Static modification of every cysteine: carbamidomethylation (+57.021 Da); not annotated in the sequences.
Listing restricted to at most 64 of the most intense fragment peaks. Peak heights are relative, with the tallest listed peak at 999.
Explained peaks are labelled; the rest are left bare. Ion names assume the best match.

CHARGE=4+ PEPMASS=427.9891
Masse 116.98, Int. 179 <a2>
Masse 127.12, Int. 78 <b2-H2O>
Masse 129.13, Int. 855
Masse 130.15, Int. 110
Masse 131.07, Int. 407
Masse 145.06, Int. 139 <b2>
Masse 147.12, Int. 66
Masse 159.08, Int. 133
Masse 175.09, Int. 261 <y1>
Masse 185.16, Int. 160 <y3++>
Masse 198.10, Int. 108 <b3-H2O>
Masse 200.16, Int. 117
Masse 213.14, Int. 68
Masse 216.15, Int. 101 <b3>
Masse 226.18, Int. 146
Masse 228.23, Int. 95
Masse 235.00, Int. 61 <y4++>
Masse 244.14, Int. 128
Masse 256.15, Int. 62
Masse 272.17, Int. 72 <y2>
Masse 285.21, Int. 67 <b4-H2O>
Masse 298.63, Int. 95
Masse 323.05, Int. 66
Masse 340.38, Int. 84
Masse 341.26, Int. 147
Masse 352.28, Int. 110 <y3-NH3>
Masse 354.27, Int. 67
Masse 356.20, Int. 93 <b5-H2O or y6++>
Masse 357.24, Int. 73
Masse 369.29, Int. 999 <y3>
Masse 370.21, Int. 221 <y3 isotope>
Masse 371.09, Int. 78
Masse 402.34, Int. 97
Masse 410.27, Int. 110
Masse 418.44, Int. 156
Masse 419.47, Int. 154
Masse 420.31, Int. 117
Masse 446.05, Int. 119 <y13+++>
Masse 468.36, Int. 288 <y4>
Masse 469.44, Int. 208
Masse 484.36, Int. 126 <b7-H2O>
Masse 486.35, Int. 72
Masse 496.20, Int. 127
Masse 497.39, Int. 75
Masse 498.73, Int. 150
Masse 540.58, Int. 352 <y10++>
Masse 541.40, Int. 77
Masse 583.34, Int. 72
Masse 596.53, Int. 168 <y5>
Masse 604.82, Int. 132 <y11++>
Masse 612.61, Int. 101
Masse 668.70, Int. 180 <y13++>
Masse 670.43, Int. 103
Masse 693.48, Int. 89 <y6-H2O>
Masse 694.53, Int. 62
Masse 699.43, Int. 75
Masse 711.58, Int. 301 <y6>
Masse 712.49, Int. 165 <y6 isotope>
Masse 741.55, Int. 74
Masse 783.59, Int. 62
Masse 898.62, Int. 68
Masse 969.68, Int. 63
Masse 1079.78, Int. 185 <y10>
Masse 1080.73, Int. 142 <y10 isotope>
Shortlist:
- GSASAGAKPSALDKVPPR (99%)
Modifications: none | Monoisotopic mass: 1707.9268 Da | Matched intensity: 50% | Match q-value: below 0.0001 | Taxon: Toxoplasma gondii | Stretches of unproven order: G1-S2, S4-A5, G6-A7, P9-L12

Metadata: The sample comes from Toxoplasma gondii. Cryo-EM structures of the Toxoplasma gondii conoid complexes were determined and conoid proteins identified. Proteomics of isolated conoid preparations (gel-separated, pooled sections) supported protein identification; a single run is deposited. Protease for the digest: trypsin. Instrument: Orbitrap Eclipse. MS2 resolution: low (0.5 m/z tolerance).